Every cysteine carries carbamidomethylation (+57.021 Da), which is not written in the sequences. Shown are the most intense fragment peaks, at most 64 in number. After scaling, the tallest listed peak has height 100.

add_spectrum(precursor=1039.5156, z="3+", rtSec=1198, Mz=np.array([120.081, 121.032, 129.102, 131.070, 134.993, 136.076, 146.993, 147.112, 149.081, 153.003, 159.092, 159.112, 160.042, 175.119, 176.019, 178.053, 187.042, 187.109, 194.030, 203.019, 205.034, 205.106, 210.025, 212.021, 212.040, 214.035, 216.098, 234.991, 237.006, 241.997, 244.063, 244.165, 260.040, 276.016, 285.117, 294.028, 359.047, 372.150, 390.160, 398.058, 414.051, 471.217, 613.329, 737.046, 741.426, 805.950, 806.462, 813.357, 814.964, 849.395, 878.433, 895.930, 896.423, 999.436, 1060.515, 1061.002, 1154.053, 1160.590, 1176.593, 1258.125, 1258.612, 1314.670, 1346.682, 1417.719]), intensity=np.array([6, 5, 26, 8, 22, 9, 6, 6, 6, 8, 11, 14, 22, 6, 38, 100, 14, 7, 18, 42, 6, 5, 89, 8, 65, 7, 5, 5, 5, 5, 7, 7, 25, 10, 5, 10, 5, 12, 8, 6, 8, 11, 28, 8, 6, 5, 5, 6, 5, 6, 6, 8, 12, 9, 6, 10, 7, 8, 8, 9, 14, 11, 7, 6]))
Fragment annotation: y1-H2O 129.102, imm Y 136.076, y1 147.112, imm W 159.092, y2 244.165, b3-H2O 285.117, b4-H2O 372.150, b4 390.160, b5-H2O 471.217, y6 613.329, y7 741.426, y15-NH3++ 895.930, b18++ 1060.515, y10 1160.590, y20++ 1176.593, y21++ 1258.125, y22++ 1314.670, y11 1346.682, y12 1417.719
Match: SSQSVLYSSNQKNYLAWYQQKPGQSPK [probable, 90%]
Modifications: none; Chemical formula: C139H210N38O44; Monoisotopic mass: 3115.5363 Da; Share of listed intensity explained: 22%; Cleavages seen: 12 of 26; Order taken from the database: S1-S4, S8-L15, P22-S25

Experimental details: In terms of species, the sample is from Mus musculus. Sample details: material: testis lysate; treatment: immunoprecipitation with anti-SMG6. The proteins had been digested by trypsin. Measured on LTQ Orbitrap Elite (HCD).